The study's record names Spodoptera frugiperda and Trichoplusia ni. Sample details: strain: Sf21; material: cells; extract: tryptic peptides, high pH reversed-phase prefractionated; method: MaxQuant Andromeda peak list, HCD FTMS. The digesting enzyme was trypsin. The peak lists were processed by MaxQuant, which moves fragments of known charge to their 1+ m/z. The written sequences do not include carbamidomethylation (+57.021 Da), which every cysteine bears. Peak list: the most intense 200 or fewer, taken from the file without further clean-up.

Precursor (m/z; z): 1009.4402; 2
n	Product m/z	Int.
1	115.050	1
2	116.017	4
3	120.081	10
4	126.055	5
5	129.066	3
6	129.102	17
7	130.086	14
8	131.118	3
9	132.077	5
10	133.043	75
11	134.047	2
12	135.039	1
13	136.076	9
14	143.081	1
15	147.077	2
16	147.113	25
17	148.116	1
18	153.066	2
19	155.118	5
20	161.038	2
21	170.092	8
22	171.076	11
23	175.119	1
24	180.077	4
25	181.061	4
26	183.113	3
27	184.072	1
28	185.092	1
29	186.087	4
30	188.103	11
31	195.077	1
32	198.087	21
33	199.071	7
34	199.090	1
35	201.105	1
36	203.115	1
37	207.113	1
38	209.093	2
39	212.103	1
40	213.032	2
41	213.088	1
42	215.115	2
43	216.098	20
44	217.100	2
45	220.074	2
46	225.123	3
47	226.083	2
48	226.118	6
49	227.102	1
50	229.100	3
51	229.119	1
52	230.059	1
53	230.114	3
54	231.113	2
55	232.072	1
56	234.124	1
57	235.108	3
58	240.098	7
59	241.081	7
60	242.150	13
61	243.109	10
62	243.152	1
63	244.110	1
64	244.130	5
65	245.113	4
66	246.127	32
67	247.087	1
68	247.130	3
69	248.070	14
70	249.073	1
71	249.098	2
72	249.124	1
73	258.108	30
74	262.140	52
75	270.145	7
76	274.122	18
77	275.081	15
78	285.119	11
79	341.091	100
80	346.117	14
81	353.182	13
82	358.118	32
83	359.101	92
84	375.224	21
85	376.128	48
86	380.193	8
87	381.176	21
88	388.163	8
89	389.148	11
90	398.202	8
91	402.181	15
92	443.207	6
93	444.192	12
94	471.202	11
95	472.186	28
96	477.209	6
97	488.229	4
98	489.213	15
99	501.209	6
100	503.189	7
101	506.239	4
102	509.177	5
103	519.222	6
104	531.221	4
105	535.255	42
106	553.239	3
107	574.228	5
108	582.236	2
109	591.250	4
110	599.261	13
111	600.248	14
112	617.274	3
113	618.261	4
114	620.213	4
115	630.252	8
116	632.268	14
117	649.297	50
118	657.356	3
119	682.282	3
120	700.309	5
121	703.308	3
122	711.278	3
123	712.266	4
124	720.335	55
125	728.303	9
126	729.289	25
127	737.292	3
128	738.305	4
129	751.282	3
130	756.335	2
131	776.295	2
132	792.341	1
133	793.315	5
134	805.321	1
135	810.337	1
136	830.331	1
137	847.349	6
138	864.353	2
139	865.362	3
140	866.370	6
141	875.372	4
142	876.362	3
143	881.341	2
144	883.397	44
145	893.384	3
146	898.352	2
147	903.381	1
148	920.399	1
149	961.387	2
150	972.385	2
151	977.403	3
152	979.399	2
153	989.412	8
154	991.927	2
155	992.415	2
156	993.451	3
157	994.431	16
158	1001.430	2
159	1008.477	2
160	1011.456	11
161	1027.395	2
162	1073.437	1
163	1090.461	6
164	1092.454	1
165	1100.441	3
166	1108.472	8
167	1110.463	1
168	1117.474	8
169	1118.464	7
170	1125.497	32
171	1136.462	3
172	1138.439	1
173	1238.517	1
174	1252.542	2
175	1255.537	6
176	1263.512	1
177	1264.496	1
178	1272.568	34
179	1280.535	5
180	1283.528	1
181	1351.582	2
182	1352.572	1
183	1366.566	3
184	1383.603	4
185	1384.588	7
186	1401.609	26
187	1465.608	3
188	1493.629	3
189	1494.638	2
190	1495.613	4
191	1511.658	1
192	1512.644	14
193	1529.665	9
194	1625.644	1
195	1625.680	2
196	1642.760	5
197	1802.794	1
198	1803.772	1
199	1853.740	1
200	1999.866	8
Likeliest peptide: QSCLQEFNQYANCIDK
Confidence: 99%
Lower-ranked matches: -
Chemical formula: C84H128N24O30S2
Calculated monoisotopic mass: 2016.8670 Da
Matched intensity: 73%
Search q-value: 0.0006
Protein: NADH dehydrogenase [ubiquinone] 1 alpha subcomplex subunit 8 (LOC118280021, A0A2H1VPT1)
Taxon: Spodoptera frugiperda
Labelled peaks: 359.101 -> b3-NH3, 133.043 -> C(cam) immonium, 720.335 -> y6, 262.140 -> y2, 649.297 -> y5, 376.128 -> b3, 883.397 -> y7, 535.255 -> y4, 1272.568 -> y10, 358.118 -> b3-H2O, 1125.497 -> y9, 246.127 -> int(CL-CO), 258.108 -> int(QE), 472.186 -> b4-NH3, 1401.609 -> y11, 147.113 -> y1, 729.289 -> b6-NH3, 375.224 -> y3, 198.087 -> b2-H2O, 216.098 -> b2, 274.122 -> int(CL), 129.102 -> y1-H2O, 994.431 -> y8-NH3, 402.181 -> int(CLQ), 489.213 -> b4, 275.081 -> int(NC), 1512.644 -> y12-NH3, 130.086 -> y1-NH3, 346.117 -> int(ANC), 248.070 -> int(SC), 600.248 -> b5-NH3, 632.268 -> y5-NH3, 599.261 -> b5-H2O, 242.150 -> int(LQ), 389.148 -> int(CID), 471.202 -> b4-H2O, 188.103 -> a2, 1011.456 -> y8, 243.109 -> int(NQ), 120.081 -> F immonium, 1529.665 -> y12, 136.076 -> Y immonium, 728.303 -> b6-H2O, 1108.472 -> y9-NH3, 989.412 -> b8-H2O, 1117.474 -> b9-H2O, 388.163 -> int(NCI), 240.098 -> int(QE-H2O), 199.071 -> b2-NH3, 1384.588 -> y11-NH3, 503.189 -> int(NCID), 1255.537 -> y10-NH3, 519.222 -> int(QEFN), 477.209 -> int(NQYA), 866.370 -> y7-NH3, 244.130 -> y2-H2O, 1280.535 -> b10-H2O, 1642.760 -> y13, 875.372 -> b7-H2O, 531.221 -> int(CLQE), 245.113 -> y2-NH3, 186.087 -> int(AN), 1383.603 -> y11-H2O, 703.308 -> y6-NH3, 235.108 -> int(YA), 617.274 -> b5, 247.130 -> int(CL-CO) iso1, 230.114 -> int(QE-CO), 893.384 -> b7, 876.362 -> b7-NH3, 553.239 -> int(FNQY), 1465.608 -> b12-H2O, 993.451 -> y8-H2O, 756.335 -> y12-H2O^2, 134.047 -> C(cam) immonium iso1, 217.100 -> b2 iso1, 220.074 -> int(SC-CO), 1351.582 -> b11-H2O, 215.115 -> int(NQ-CO), 230.059 -> int(SC-H2O), 247.087 -> int(NC-CO), 199.090 -> b2-H2O iso1, 243.152 -> int(LQ) iso1, 1802.794 -> y14, 1625.644 -> b13-H2O, 1511.658 -> y12-H2O, 148.116 -> y1 iso1, 229.119 -> int(ID), 207.113 -> int(YA-CO), 244.110 -> int(NQ) iso1, 249.073 -> int(SC) iso1